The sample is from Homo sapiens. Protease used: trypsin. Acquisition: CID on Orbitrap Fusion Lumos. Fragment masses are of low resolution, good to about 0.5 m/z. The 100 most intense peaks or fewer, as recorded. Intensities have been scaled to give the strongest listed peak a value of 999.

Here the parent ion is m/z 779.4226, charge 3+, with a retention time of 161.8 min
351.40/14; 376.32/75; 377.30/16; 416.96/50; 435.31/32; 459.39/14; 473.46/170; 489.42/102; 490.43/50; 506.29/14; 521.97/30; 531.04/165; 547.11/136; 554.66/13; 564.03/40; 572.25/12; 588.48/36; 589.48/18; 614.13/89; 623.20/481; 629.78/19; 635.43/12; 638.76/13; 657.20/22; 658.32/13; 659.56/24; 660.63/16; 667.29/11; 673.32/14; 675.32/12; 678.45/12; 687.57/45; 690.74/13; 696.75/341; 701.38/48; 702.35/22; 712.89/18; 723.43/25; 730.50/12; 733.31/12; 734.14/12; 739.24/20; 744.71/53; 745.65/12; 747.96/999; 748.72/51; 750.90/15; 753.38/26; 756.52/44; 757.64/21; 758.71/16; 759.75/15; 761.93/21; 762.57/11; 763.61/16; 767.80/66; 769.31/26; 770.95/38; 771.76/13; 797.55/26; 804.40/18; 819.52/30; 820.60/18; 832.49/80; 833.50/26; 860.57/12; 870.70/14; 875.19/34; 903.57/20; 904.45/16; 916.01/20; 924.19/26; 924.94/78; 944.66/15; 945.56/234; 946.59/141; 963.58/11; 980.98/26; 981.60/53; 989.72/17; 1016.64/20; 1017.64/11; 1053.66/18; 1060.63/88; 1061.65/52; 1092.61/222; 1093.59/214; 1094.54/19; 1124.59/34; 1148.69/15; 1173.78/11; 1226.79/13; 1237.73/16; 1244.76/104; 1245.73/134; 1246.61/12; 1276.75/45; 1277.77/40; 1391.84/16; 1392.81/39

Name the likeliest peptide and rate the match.
[TMT6plex]-AASQNMIFPSPGSC[Carbamidomethyl]AVLK[TMT6plex]
Certainty: almost certain

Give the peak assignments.
376.32 y1, 489.42 y2, 588.48 y3, 659.56 y4, 819.52 y5, 1060.63 y8, 531.04 y8++, 1244.76 y10, 623.20 y10++, 696.75 y11++, 701.38 b5, 832.49 b6, 945.56 b7, 1092.61 b8, 547.11 b8++, 1276.75 b10, 980.98 b17++, 614.13 y10-H2O++, 473.46 b7++ or y7-H2O++, 377.30 y1 M+1, 589.48 y3 M+1, 702.35 b5 M+1, 820.60 y5 M+1, 833.50 b6 M+1, 1061.65 y8 M+1, 1277.77 b10 M+1

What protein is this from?
E3 ubiquitin-protein ligase MYCBP2 (MYCBP2, O75592), residues 3177 to 3194.